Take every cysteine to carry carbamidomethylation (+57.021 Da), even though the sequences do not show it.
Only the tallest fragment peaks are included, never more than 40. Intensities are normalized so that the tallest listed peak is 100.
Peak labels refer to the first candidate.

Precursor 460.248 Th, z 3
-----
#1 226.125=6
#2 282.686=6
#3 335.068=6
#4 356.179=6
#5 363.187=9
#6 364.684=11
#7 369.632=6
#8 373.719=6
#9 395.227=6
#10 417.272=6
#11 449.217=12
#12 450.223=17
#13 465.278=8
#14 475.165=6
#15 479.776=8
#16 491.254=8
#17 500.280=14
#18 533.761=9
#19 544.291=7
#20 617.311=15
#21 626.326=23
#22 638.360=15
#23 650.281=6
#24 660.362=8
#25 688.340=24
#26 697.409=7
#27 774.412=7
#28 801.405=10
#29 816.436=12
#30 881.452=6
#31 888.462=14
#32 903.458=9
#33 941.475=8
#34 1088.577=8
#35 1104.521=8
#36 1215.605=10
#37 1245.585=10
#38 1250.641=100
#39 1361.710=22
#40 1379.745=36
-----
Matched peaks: 363.187 [y3 +TDK]; 450.223 [y4 +S]; 479.776 [y9²⁺]; 544.291 [y10²⁺ +E]; 1250.641 [y11 +Y]; 816.436 [b7]; 617.311 [y6-NH3]; 364.684 [b6-NH3²⁺]; 1215.605 [b11-NH3]; 449.217 [int YER]
Interpretation: KYERPAALSTDK
Match probability: 0.99
Other possibilities: none
Modified residues: none; Monoisotopic mass: 1377.7252 Da; Matched intensity: 39%; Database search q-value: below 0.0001; Protein: RND efflux system, outer membrane lipoprotein, NodT family (Fjoh_4130, A5FCD2); Residues: 26-37; Species: Flavobacterium johnsoniae; Order taken from the database: R4-A7, T10-K12

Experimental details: Species: Flavobacterium johnsoniae. Enzyme used for proteolysis: trypsin. The spectra were recorded on timsTOF Pro.